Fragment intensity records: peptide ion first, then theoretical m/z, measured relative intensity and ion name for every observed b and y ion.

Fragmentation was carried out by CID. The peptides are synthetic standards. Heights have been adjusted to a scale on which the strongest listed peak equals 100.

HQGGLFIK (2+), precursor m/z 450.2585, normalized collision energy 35
147.113	12	y1
260.197	8	y2
266.125	28	b2
323.146	1	b3
377.206	1	b7++
381.729	5	y7++
407.265	6	y3
493.252	8	b5
577.371	5	y5
634.392	100	y6
640.320	37	b6
753.404	48	b7
762.451	66	y7

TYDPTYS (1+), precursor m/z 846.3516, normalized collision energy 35
269.113	2	y2
380.145	2	b3
467.214	35	y4
477.198	2	b4
578.246	9	b5
582.241	16	y5
741.309	100	b6

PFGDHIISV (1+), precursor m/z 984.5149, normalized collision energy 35
417.177	3	b4
554.236	22	b5
568.345	11	y5
667.320	88	b6
683.372	3	y6
740.394	5	y7
780.404	100	b7
867.436	39	b8
887.462	2	y8

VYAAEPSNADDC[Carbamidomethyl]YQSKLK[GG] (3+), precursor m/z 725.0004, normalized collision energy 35
261.156	3	y1
263.139	11	b2
334.176	8	b3
374.240	3	y2
405.213	3	b4
502.335	1	y3
520.763	2	y7++
534.256	12	b5
578.277	2	y8++
589.367	4	y4
631.309	1	b6
671.309	1	y10++
717.425	1	y5
771.846	2	y12++
820.373	69	y13++
880.489	1	y6
884.894	29	y14++
903.421	1	b9
920.413	28	y15++
955.931	96	y16++
956.923	100	b17++
1037.463	11	y17++
1155.546	1	y8

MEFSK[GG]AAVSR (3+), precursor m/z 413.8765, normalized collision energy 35
175.119	3	y1
181.113	3	y3++
216.632	4	y4++
252.150	7	y5++
261.090	40	b2
262.151	41	y2
361.219	100	y3
369.168	15	b5++
373.219	18	y6++
404.687	43	b6++
408.159	40	b3
432.257	78	y4
440.205	45	b7++
489.739	16	b8++
490.270	100	y8++
495.191	11	b4
503.294	34	y5
533.255	5	b9++
554.791	26	y9++
737.329	5	b5
745.432	1	y6
808.366	4	b6
879.403	3	b7

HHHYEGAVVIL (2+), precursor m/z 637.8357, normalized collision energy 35
245.186	4	y2
275.125	1	b2
344.254	2	y3
416.678	3	b7++
466.212	31	b8++
514.360	2	y5
515.746	100	b9++
572.288	59	b10++
575.247	1	b4
704.290	1	b5
832.349	2	b7
931.417	7	b8
1000.546	1	y9
1030.485	13	b9

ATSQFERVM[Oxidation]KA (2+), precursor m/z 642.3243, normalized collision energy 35
218.150	13	y2
365.185	13	y3
375.202	3	y6++
388.183	4	b4
410.701	1	b7++
448.737	3	y7++
460.235	4	b8++
464.254	10	y4
512.766	10	y8++
533.753	4	b9++
535.251	9	b5
556.282	100	y9++
597.800	26	b10++
606.806	76	y10++
620.355	50	y5
664.294	7	b6
749.397	31	y6
820.395	29	b7
896.466	44	y7
919.463	57	b8
1024.524	8	y8
1066.499	62	b9
1111.556	12	y9

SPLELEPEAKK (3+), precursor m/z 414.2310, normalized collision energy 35
147.113	3	y1
173.626	5	y3++
185.092	11	b2
286.674	82	y5++
298.176	8	b3
346.245	8	y3
351.195	1	y6++
427.219	10	b4
472.258	26	y8++
475.287	4	y4
528.800	100	y9++
540.303	24	b5
572.340	40	y5
577.327	12	y10++
669.345	21	b6
814.467	2	y7
895.441	2	b8